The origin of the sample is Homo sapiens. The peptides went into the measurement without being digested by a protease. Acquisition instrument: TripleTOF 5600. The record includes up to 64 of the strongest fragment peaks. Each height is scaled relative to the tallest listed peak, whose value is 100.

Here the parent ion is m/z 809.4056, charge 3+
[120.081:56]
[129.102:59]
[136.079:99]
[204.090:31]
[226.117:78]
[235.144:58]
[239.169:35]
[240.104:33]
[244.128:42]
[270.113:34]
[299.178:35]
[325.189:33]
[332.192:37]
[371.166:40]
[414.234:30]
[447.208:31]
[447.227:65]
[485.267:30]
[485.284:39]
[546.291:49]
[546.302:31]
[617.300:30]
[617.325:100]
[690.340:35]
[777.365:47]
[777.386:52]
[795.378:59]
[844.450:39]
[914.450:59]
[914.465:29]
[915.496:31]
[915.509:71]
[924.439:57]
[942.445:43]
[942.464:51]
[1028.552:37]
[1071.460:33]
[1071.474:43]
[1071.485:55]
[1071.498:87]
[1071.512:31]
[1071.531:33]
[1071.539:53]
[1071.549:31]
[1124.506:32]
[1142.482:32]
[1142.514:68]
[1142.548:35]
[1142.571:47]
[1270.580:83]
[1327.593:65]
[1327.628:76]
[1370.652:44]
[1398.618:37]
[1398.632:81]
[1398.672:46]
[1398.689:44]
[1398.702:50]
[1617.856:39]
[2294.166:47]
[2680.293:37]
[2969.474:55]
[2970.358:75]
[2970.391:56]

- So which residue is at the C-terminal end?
  Asparagine, i.e. N.

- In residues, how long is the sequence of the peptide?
  It has 23 residues.

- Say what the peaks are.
  332.192 y3 +KAN, 447.227 y4 +D, 546.291 y5 +V, 617.325 y6 +A, 844.450 y8 +NI, 915.496 y9 +A, 795.378 b7, 942.445 b8 +F, 1071.485 b9 +E, 1142.514 b10 +A, 1270.580 b11 +Q, 1327.593 b12 +G, 1398.632 b13 +A, 2294.166 b22, 690.340 b6-H2O, 777.365 b7-H2O, 924.439 b8-H2O, 1124.506 b10-H2O, 914.450 a8, 1370.652 a13, 414.234 internal AVDK, 120.081 Imm-F

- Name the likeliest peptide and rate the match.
  EFGRFASFEAQGALANIAVDKAN (prob. 0.99)